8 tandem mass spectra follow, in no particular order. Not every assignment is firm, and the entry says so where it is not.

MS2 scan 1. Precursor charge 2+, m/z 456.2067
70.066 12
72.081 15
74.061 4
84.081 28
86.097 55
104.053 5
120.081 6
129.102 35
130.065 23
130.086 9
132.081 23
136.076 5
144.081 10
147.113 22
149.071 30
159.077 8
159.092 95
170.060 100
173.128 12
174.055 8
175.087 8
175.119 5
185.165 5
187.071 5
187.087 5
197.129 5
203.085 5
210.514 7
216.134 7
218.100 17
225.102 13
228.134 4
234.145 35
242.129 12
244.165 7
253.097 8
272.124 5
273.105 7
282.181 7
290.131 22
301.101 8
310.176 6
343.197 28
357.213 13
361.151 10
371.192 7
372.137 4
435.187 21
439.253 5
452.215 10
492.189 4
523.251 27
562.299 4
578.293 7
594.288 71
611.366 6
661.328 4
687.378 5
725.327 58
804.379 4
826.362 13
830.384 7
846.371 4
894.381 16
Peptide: WMAAW[+31.9898]SK
Confidence: probable, 90%
Protein: Ammonia-monooxygenase subunit A (amoA, F4N9Y5)
Order not fixed by the main ion series: none
Annotation:
70.066 12 unknown
72.081 15 unknown
74.061 4 unknown
84.081 28 imm K-NH3
86.097 55 unknown
104.053 5 imm M
120.081 6 unknown
129.102 35 y1-H2O+
130.065 23 unknown
130.086 9 y1-NH3+
132.081 23 unknown
136.076 5 unknown
144.081 10 unknown
147.113 22 y1+
149.071 30 unknown
159.077 8 unknown
159.092 95 imm W
170.060 100 unknown
173.128 12 unknown
174.055 8 unknown
175.087 8 unknown
175.119 5 unknown
185.165 5 unknown
187.071 5 unknown
187.087 5 unknown
197.129 5 unknown
203.085 5 unknown
210.514 7 unknown
216.134 7 y2-H2O+
218.100 17 unknown
225.102 13 unknown
228.134 4 unknown
234.145 35 y2+
242.129 12 unknown
244.165 7 unknown
253.097 8 unknown
272.124 5 unknown
273.105 7 unknown
282.181 7 unknown
290.131 22 a2+
301.101 8 unknown
310.176 6 unknown
343.197 28 unknown
357.213 13 unknown
361.151 10 internal-AAW[+31.9898]
371.192 7 unknown
372.137 4 unknown
435.187 21 y3-NH3+
439.253 5 unknown
452.215 10 y3+
492.189 4 internal-MAAW[+31.9898]
523.251 27 y4+
562.299 4 unknown
578.293 7 unknown
594.288 71 y5+
611.366 6 unknown
661.328 4 unknown
687.378 5 unknown
725.327 58 y6+
804.379 4 unknown
826.362 13 unknown
830.384 7 unknown
846.371 4 unknown
894.381 16 unknown

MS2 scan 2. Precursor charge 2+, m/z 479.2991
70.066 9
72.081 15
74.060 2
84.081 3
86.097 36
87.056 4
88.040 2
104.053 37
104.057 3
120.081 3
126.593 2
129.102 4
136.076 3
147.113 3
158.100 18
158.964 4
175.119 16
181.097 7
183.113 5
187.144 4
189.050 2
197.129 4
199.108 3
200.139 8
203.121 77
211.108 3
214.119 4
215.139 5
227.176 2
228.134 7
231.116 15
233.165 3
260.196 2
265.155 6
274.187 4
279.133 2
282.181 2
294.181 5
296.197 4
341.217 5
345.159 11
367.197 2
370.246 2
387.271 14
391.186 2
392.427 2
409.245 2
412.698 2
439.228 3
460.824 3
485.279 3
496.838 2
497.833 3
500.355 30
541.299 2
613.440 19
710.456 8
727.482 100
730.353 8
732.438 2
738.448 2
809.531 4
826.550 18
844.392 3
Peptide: MVNLLLVR
Confidence: secure, 99%
Protein: Ammonia-monooxygenase subunit A (amoA, F4N9Y5)
Order not fixed by the main ion series: none
Annotation:
70.066 9 unknown
72.081 15 imm V
74.060 2 unknown
84.081 3 unknown
86.097 36 imm L/I
87.056 4 imm N
88.040 2 unknown
104.053 37 imm M
104.057 3 unknown
120.081 3 unknown
126.593 2 unknown
129.102 4 unknown
136.076 3 unknown
147.113 3 unknown
158.100 18 unknown
158.964 4 unknown
175.119 16 y1+
181.097 7 unknown
183.113 5 unknown
187.144 4 unknown
189.050 2 unknown
197.129 4 unknown
199.108 3 unknown
200.139 8 internal-NL-CO
203.121 77 a2+
211.108 3 unknown
214.119 4 internal-VN
215.139 5 unknown
227.176 2 internal-LL
228.134 7 internal-NL
231.116 15 b2+
233.165 3 unknown
260.196 2 unknown
265.155 6 unknown
274.187 4 y2+
279.133 2 unknown
282.181 2 unknown
294.181 5 unknown
296.197 4 unknown
341.217 5 internal-NLL
345.159 11 b3+
367.197 2 unknown
370.246 2 y3-NH3+
387.271 14 y3+
391.186 2 unknown
392.427 2 unknown
409.245 2 unknown
412.698 2 unknown
439.228 3 unknown
460.824 3 unknown
485.279 3 unknown
496.838 2 unknown
497.833 3 unknown
500.355 30 y4+
541.299 2 unknown
613.440 19 y5+
710.456 8 y6-NH3+
727.482 100 y6+
730.353 8 unknown
732.438 2 unknown
738.448 2 unknown
809.531 4 y7-NH3+
826.550 18 y7+
844.392 3 unknown

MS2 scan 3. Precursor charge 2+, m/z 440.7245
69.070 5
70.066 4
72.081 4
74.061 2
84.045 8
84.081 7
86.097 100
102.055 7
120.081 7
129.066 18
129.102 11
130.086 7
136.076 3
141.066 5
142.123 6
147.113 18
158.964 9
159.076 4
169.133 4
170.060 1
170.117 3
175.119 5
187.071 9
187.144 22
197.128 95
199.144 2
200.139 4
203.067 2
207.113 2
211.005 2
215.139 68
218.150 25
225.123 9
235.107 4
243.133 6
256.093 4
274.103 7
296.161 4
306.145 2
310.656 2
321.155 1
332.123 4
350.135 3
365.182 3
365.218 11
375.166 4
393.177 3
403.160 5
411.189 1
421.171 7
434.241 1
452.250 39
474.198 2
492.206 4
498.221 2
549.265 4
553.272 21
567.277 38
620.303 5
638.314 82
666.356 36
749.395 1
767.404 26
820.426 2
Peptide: EIADSFAK
Confidence: secure, 99%
Protein: DUF1512 domain-containing protein (NVIE_007830, A0A060HP75)
Order not fixed by the main ion series: E1-I2
Annotation:
69.070 5 unknown
70.066 4 unknown
72.081 4 unknown
74.061 2 unknown
84.045 8 imm E-H2O
84.081 7 imm K-NH3
86.097 100 imm L/I
102.055 7 a1+
120.081 7 imm F
129.066 18 unknown
129.102 11 y1-H2O+
130.086 7 y1-NH3+
136.076 3 unknown
141.066 5 unknown
142.123 6 unknown
147.113 18 y1+
158.964 9 unknown
159.076 4 internal-AD-CO
169.133 4 unknown
170.060 1 unknown
170.117 3 unknown
175.119 5 unknown
187.071 9 internal-AD
187.144 22 unknown
197.128 95 unknown
199.144 2 unknown
200.139 4 y2-H2O+
203.067 2 internal-DS
207.113 2 internal-SF-CO
211.005 2 unknown
215.139 68 a2+
218.150 25 y2+
225.123 9 b2-H2O+
235.107 4 internal-SF
243.133 6 b2+
256.093 4 internal-ADS-H2O
274.103 7 internal-ADS
296.161 4 b3-H2O+
306.145 2 internal-SFA
310.656 2 y6-H2O++
321.155 1 unknown
332.123 4 internal-DSF-H2O
350.135 3 internal-DSF
365.182 3 unknown
365.218 11 y3+
375.166 4 unknown
393.177 3 unknown
403.160 5 unknown
411.189 1 b4-H2O+
421.171 7 internal-ADSF
434.241 1 y4-H2O+
452.250 39 y4+
474.198 2 unknown
492.206 4 unknown
498.221 2 b5-H2O+
549.265 4 y5-H2O+
553.272 21 unknown
567.277 38 y5+
620.303 5 y6-H2O+
638.314 82 y6+
666.356 36 unknown
749.395 1 unknown
767.404 26 unknown
820.426 2 unknown

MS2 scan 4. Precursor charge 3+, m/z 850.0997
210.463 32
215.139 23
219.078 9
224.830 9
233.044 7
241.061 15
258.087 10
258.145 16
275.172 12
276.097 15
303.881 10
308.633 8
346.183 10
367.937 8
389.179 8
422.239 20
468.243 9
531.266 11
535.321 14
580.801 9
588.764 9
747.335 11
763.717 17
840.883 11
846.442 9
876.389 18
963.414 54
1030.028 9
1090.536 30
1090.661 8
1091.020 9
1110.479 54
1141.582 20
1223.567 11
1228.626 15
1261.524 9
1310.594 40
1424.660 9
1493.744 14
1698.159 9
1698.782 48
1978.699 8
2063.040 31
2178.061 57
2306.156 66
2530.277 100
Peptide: ELKDGDSIVVTYGGQQSTILFQK, carrying a sodium ion in place of a proton (+21.982 Da) at an undetermined site
Confidence: uncertain, 40%
Annotation:
210.463 32 unknown
215.139 23 a2+
219.078 9 unknown
224.830 9 unknown
233.044 7 unknown
241.061 15 unknown
258.087 10 unknown
258.145 16 y2-NH3+
275.172 12 y2+
276.097 15 unknown
303.881 10 unknown
308.633 8 unknown
346.183 10 unknown
367.937 8 unknown
389.179 8 unknown
422.239 20 y3+
468.243 9 b4-H2O+
531.266 11 unknown
535.321 14 y4+
580.801 9 unknown
588.764 9 unknown
747.335 11 unknown
763.717 17 unknown
840.883 11 unknown
846.442 9 unknown
876.389 18 unknown
963.414 54 unknown
1030.028 9 unknown
1090.536 30 unknown
1090.661 8 unknown
1091.020 9 unknown
1110.479 54 unknown
1141.582 20 unknown
1223.567 11 unknown
1228.626 15 unknown
1261.524 9 unknown
1310.594 40 unknown
1424.660 9 unknown
1493.744 14 unknown
1698.159 9 unknown
1698.782 48 unknown
1978.699 8 unknown
2063.040 31 y19+
2178.061 57 y20+
2306.156 66 y21+
2530.277 100 unknown

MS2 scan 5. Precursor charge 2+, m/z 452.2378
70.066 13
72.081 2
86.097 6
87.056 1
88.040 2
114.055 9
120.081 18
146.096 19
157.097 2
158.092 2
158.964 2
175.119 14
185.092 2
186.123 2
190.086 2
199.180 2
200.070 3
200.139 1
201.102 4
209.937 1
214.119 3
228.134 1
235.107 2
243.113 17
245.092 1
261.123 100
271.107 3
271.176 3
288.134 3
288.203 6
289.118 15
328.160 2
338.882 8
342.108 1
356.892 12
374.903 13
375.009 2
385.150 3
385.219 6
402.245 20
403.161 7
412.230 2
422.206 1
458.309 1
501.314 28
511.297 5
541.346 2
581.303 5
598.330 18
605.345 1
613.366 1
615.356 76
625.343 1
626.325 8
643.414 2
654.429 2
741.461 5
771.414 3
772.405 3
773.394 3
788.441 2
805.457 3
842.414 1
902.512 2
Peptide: unidentified

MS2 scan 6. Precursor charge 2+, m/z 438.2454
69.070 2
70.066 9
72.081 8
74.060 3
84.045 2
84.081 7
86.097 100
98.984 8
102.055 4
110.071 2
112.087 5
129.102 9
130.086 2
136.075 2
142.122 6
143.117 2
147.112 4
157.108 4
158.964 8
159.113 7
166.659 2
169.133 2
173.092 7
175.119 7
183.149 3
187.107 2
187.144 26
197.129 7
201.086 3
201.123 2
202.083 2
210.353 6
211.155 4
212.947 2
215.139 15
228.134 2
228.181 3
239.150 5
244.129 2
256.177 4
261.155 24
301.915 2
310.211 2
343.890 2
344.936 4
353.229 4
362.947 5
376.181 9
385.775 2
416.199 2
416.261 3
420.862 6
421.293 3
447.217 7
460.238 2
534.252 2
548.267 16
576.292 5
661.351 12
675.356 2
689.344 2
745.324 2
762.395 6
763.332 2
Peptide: ITITAN[+0.9840]NK
Confidence: secure, 98%
Protein: Chaperone protein DnaK (dnaK, A0A060HMF2)
Order not fixed by the main ion series: none
Annotation:
69.070 2 unknown
70.066 9 unknown
72.081 8 unknown
74.060 3 imm T
84.045 2 unknown
84.081 7 imm K-NH3
86.097 100 imm L/I
98.984 8 unknown
102.055 4 unknown
110.071 2 unknown
112.087 5 unknown
129.102 9 y1-H2O+
130.086 2 y1-NH3+
136.075 2 unknown
142.122 6 unknown
143.117 2 unknown
147.112 4 y1+
157.108 4 unknown
158.964 8 unknown
159.113 7 unknown
166.659 2 unknown
169.133 2 unknown
173.092 7 internal-TA
175.119 7 unknown
183.149 3 unknown
187.107 2 unknown
187.144 26 a2+
197.129 7 b2-H2O+
201.086 3 unknown
201.123 2 unknown
202.083 2 unknown
210.353 6 unknown
211.155 4 unknown
212.947 2 unknown
215.139 15 b2+
228.134 2 unknown
228.181 3 unknown
239.150 5 unknown
244.129 2 y2-NH3+
256.177 4 unknown
261.155 24 y2+
301.915 2 unknown
310.211 2 b3-H2O+
343.890 2 unknown
344.936 4 unknown
353.229 4 unknown
362.947 5 unknown
376.181 9 y3+
385.775 2 unknown
416.199 2 unknown
416.261 3 unknown
420.862 6 unknown
421.293 3 unknown
447.217 7 y4+
460.238 2 unknown
534.252 2 unknown
548.267 16 y5+
576.292 5 unknown
661.351 12 y6+
675.356 2 unknown
689.344 2 unknown
745.324 2 unknown
762.395 6 y7+
763.332 2 unknown

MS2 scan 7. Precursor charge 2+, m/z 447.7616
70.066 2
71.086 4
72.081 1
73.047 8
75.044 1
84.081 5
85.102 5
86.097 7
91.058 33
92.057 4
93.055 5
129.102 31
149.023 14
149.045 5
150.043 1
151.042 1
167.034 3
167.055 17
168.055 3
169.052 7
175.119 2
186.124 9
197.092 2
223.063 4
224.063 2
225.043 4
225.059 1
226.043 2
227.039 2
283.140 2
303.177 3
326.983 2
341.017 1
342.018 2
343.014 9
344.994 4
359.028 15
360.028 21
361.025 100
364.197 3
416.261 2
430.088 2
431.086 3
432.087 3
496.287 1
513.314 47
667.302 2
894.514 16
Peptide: VN[-17.0265]GKPIAGR
Confidence: favoured, 70%
Annotation:
70.066 2 imm P
71.086 4 unknown
72.081 1 imm V
73.047 8 unknown
75.044 1 unknown
84.081 5 imm K-NH3
85.102 5 unknown
86.097 7 imm L/I
91.058 33 unknown
92.057 4 unknown
93.055 5 unknown
129.102 31 unknown
149.023 14 unknown
149.045 5 unknown
150.043 1 unknown
151.042 1 unknown
167.034 3 unknown
167.055 17 unknown
168.055 3 unknown
169.052 7 unknown
175.119 2 y1+
186.124 9 unknown
197.092 2 b2+
223.063 4 unknown
224.063 2 unknown
225.043 4 unknown
225.059 1 unknown
226.043 2 unknown
227.039 2 unknown
283.140 2 unknown
303.177 3 y3+
326.983 2 unknown
341.017 1 unknown
342.018 2 unknown
343.014 9 unknown
344.994 4 unknown
359.028 15 unknown
360.028 21 unknown
361.025 100 unknown
364.197 3 b4-H2O+
416.261 2 y4+
430.088 2 unknown
431.086 3 unknown
432.087 3 unknown
496.287 1 y5-NH3+
513.314 47 y5+
667.302 2 unknown
894.514 16 prec+

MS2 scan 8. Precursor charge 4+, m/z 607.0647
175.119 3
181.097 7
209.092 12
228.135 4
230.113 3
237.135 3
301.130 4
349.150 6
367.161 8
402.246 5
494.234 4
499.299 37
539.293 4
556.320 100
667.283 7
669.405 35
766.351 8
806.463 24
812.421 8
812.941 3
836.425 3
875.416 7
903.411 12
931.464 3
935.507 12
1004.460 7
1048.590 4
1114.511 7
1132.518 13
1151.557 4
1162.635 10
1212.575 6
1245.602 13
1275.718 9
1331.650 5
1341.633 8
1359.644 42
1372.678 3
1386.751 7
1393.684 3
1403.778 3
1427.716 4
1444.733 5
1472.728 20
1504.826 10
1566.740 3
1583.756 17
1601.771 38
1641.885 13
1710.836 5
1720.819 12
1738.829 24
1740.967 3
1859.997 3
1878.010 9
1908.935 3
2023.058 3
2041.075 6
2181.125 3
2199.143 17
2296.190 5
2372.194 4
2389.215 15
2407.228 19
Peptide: EPGTYHVHTQLNIEHIGPGLGR
Confidence: secure, 99%
Protein: Ammonia monooxygenase subunit B (amoB, A0A060HVN7)
Order not fixed by the main ion series: G3-T4, G19-G21
Annotation:
175.119 3 y1+
181.097 7 unknown
209.092 12 b2-H2O+
228.135 4 internal-LN
230.113 3 internal-TQ
237.135 3 internal-HV
301.130 4 internal-YH
349.150 6 unknown
367.161 8 b4-H2O+
402.246 5 y4+
494.234 4 internal-NIEH
499.299 37 y5+
539.293 4 y6-NH3+
556.320 100 y6+
667.283 7 b6-H2O+
669.405 35 y7+
766.351 8 b7-H2O+
806.463 24 y8+
812.421 8 unknown
812.941 3 unknown
836.425 3 unknown
875.416 7 unknown
903.411 12 b8-H2O+
931.464 3 unknown
935.507 12 y9+
1004.460 7 b9-H2O+
1048.590 4 y10+
1114.511 7 unknown
1132.518 13 b10-H2O+
1151.557 4 unknown
1162.635 10 y11+
1212.575 6 unknown
1245.602 13 b11-H2O+
1275.718 9 y12+
1331.650 5 unknown
1341.633 8 unknown
1359.644 42 b12-H2O+
1372.678 3 unknown
1386.751 7 y13-NH3+
1393.684 3 unknown
1403.778 3 y13+
1427.716 4 unknown
1444.733 5 unknown
1472.728 20 b13-H2O+
1504.826 10 y14+
1566.740 3 unknown
1583.756 17 unknown
1601.771 38 b14-H2O+
1641.885 13 y15+
1710.836 5 unknown
1720.819 12 unknown
1738.829 24 b15-H2O+
1740.967 3 y16+
1859.997 3 y17-H2O+
1878.010 9 y17+
1908.935 3 b17-H2O+
2023.058 3 y18-H2O+
2041.075 6 y18+
2181.125 3 y20-H2O+
2199.143 17 y20+
2296.190 5 y21+
2372.194 4 unknown
2389.215 15 unknown
2407.228 19 unknown

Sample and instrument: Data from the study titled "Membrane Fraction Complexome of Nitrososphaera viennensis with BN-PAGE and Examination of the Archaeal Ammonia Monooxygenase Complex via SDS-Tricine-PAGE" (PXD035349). Source organism: Nitrososphaera viennensis EN76. enzyme=trypsin. MS/MS acquired on Q Exactive HF. The software merged each recognised isotope cluster into one peak at charge 1.